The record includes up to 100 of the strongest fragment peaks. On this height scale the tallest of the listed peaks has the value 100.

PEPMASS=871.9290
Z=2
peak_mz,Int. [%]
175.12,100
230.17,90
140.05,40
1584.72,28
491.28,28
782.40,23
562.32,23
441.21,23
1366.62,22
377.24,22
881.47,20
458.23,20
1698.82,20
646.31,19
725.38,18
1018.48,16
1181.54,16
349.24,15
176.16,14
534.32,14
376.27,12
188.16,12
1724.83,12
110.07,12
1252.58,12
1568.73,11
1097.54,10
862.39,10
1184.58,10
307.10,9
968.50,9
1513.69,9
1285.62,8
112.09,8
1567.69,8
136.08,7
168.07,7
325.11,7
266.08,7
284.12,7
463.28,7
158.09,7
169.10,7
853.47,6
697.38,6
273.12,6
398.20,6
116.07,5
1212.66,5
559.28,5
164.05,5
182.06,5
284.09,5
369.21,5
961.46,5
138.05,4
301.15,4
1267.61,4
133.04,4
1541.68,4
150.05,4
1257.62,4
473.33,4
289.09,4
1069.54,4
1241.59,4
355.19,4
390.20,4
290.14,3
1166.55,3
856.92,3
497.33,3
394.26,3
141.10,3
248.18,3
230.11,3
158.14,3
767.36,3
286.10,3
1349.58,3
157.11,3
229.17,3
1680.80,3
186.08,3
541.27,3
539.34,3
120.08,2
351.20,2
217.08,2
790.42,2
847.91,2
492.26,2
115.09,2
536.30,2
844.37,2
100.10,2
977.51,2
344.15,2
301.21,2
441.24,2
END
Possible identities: {"(tmt)-FNAYGVSESTPADR": "very strong"}
Modified residues: a TMT 6/10/11-plex tag on the N-terminus
Chemical formula: C73[13C]4H116N19[15N]O26
Monoisotopic mass: 1741.8474 Da
Precursor error: -2.3 ppm
Bonds covered: 12 of 13
Organism: Nematostella vectensis
Observed mass: 1741.843 Da
Residues the ladder does not order: P11-A12
Ion assignments: 175.12 (y1), 230.17 (tag ion), 491.28 (b2), 782.40 (b5), 562.32 (b3), 441.21 (y4-NH3), 1366.62 (y13), 377.24 (b1), 881.47 (b6), 458.23 (y4), 646.31 (y6), 725.38 (b4), 1018.48 (y10), 1181.54 (y11), 349.24 (a1), 534.32 (a3), 1252.58 (y12), 1568.73 (b13), 1097.54 (b8), 862.39 (y8), 1184.58 (b9), 968.50 (b7), 1285.62 (b10), 112.09 (R-NH3 immonium), 136.08 (Y immonium), 284.12 (internal PAD), 463.28 (a2), 158.09 (y1-NH3), 169.10 (internal PA), 853.47 (a6), 697.38 (a4), 273.12 (y2-NH3), 559.28 (y5), 961.46 (y9), 1267.61 (b10-H2O), 1257.62 (a10), 1069.54 (a8), 290.14 (y2), 1166.55 (b9-H2O), 141.10 (internal PA-CO), 1349.58 (y13-NH3), 157.11 (y1-H2O), 541.27 (y5-H2O), 120.08 (F immonium), 217.08 (internal SE), 844.37 (y8-H2O), 344.15 (y3-NH3)

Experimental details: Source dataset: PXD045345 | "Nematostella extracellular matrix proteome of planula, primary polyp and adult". Species of origin: Nematostella vectensis. Sample conditions: material: decellularized mesoglea (extracellular matrix). Cleavage enzyme: trypsin. Measurements were performed with Q Exactive as the instrument.